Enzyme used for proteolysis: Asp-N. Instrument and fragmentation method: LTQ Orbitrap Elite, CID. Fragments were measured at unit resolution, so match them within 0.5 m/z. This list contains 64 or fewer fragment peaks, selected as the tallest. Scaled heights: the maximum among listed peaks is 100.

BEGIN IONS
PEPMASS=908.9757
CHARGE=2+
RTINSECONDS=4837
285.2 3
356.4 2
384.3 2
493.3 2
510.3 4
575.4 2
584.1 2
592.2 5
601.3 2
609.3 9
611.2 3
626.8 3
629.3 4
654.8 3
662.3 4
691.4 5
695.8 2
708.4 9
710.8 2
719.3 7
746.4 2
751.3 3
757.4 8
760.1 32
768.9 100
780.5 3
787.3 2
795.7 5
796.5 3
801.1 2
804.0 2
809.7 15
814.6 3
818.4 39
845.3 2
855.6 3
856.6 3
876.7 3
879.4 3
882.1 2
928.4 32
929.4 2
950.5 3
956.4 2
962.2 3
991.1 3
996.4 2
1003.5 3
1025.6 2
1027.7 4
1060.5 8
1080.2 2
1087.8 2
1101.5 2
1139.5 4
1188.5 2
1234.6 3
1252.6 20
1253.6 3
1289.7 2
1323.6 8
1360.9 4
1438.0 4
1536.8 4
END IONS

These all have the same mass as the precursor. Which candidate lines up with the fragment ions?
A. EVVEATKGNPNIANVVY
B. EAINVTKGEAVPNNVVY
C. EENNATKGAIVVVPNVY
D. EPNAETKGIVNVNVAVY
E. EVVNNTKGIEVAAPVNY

Choice A (EVVEATKGNPNIANVVY).

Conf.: 99%
Fragment assignments:
1003.5 → y9
1060.5 → y10
1188.5 → y11
1289.7 → y12
629.3 → b6
757.4 → b7
928.4 → b9
1025.6 → b10
1139.5 → b11
1252.6 → b12
1323.6 → b13
1536.8 → b15
768.9 → b15++
818.4 → b16++
510.3 → b5-H2O
611.2 → b6-H2O
1234.6 → b12-H2O
760.1 → b15-H2O++
601.3 → a6
809.7 → b16-H2O++ or b16-NH3++
929.4 → b9 13C
1253.6 → b12 13C